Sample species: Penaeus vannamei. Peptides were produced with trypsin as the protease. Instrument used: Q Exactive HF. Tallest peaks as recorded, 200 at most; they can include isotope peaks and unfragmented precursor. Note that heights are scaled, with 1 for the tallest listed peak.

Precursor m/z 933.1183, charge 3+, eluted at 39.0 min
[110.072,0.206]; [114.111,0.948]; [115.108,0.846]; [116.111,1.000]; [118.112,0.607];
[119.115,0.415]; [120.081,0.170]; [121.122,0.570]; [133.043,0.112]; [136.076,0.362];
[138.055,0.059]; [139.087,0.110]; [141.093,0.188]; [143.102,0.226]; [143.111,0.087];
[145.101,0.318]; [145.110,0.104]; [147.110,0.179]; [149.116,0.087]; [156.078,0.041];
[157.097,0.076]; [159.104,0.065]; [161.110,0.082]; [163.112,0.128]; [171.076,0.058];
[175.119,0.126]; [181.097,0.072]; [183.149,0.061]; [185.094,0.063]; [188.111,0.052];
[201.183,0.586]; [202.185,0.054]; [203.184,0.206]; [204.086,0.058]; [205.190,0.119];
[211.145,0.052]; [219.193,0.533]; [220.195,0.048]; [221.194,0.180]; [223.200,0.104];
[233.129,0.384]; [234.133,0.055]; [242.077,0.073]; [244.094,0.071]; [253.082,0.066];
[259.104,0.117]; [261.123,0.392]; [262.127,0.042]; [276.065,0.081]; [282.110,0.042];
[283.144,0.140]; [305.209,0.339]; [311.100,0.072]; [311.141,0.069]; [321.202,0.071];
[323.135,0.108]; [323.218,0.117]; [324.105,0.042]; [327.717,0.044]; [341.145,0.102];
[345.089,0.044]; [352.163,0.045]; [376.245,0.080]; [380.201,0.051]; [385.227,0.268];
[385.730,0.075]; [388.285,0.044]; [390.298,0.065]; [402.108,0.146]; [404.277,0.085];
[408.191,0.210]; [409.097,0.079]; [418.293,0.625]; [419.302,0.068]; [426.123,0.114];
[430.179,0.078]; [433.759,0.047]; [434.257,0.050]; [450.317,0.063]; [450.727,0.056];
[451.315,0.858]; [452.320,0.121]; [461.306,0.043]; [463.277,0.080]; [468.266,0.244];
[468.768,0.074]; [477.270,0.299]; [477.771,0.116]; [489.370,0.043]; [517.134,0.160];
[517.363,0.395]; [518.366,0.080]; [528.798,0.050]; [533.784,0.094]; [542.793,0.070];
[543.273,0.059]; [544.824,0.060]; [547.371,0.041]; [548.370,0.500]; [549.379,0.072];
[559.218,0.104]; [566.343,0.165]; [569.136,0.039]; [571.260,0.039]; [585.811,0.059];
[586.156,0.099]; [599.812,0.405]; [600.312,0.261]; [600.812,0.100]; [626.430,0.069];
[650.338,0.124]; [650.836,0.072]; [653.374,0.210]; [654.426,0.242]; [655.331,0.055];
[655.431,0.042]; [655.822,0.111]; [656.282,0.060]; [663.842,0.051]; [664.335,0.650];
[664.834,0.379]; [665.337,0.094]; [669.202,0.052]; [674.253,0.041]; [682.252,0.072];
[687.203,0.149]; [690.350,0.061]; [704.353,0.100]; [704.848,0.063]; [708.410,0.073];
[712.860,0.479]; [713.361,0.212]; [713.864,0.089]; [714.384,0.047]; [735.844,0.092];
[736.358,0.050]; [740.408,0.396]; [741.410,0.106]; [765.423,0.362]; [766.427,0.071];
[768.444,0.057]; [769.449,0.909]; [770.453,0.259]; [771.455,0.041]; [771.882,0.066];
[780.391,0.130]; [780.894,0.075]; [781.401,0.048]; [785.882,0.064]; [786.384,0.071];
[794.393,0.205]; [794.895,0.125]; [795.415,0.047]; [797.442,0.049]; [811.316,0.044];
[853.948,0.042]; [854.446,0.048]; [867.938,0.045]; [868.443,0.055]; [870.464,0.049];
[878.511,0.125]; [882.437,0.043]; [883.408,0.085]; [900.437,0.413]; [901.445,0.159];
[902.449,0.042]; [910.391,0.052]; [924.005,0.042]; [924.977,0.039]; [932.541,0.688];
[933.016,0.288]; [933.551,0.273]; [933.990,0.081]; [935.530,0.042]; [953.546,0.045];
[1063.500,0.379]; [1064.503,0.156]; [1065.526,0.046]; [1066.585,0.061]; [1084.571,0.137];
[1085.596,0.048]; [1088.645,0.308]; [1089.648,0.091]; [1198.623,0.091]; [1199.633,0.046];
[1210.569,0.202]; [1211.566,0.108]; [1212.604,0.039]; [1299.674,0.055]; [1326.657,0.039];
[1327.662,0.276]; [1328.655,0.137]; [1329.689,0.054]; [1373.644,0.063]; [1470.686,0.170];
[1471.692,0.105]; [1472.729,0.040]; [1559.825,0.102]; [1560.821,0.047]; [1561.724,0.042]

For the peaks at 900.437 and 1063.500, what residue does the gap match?
A residue mass of 163.063, that of tyrosine (Y), matches the observed gap of 163.063.

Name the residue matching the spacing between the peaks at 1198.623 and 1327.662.
Measured gap 129.039 versus residue mass 129.043: a match to glutamate (E).

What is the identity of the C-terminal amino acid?
That is lysine (K).

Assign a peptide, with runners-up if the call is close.
1. [iTRAQ8plex]-IVHDPSMNEPYFYC[Carbamidomethyl]SSDK[iTRAQ8plex] | confident

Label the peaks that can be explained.
H immonium at 110.072; tag reporter at 114.111; tag reporter at 115.108; tag reporter at 116.111; tag reporter at 118.112; tag reporter at 119.115; tag reporter at 121.122; C(cam) immonium at 133.043; Y immonium at 136.076; PS-CO internal at 157.097; PS internal at 185.094; PY-CO internal at 233.129; PY-CO internal iso1 at 234.133; NE internal at 244.094; PY internal at 261.123; PY internal iso1 at 262.127; YF-CO internal at 283.144; YF internal at 311.141; NEP-H2O internal at 323.135; b3(2+) at 327.717; NEP internal at 341.145; VHD internal at 352.163; b4(2+) at 385.227; b4(2+) iso1 at 385.730; a1 at 390.298; PYF internal at 408.191; b1 at 418.293; b5(2+) at 433.759; b5(2+) iso1 at 434.257; y5(2+) at 450.727; y1 at 451.315; y1 iso1 at 452.320; b6-H2O(2+) at 468.266; b6-H2O(2+) iso1 at 468.768; b6(2+) at 477.270; b6(2+) iso1 at 477.771; a2 at 489.370; b2 at 517.363; b2 iso1 at 518.366; b7-H2O(2+) at 533.784; b7(2+) at 542.793; PSMNE internal at 559.218; y2 at 566.343; b8(2+) at 599.812; b8(2+) iso1 at 600.312; b8(2+) iso2 at 600.812; a3 at 626.430; y3 at 653.374; b3 at 654.426; b9-H2O(2+) at 655.331; b3 iso1 at 655.431; b9-NH3(2+) at 655.822; b9(2+) at 664.335; b9(2+) iso1 at 664.834; b9(2+) iso2 at 665.337; b10-NH3(2+) at 704.353; b10(2+) at 712.860; b10(2+) iso1 at 713.361; b10(2+) iso2 at 713.864; y9(2+) at 735.844; y4 at 740.408; y4 iso1 at 741.410; b4 at 769.449; b4 iso1 at 770.453; b4 iso2 at 771.455; b11-NH3(2+) at 785.882; b11-NH3(2+) iso1 at 786.384; b11(2+) at 794.393; b11(2+) iso1 at 794.895; b12(2+) at 867.938; b12(2+) iso1 at 868.443; y5-H2O at 882.437; y5-NH3 at 883.408; y5 at 900.437; y5 iso1 at 901.445; y5 iso2 at 902.449; b6-H2O at 935.530; b6 at 953.546; y6 at 1063.500; y6 iso1 at 1064.503; b7 at 1084.571; b8 at 1198.623; b8 iso1 at 1199.633; y7 at 1210.569; y7 iso1 at 1211.566; b9 at 1327.662; b9 iso1 at 1328.655; y8 at 1373.644; y9 at 1470.686; y9 iso1 at 1471.692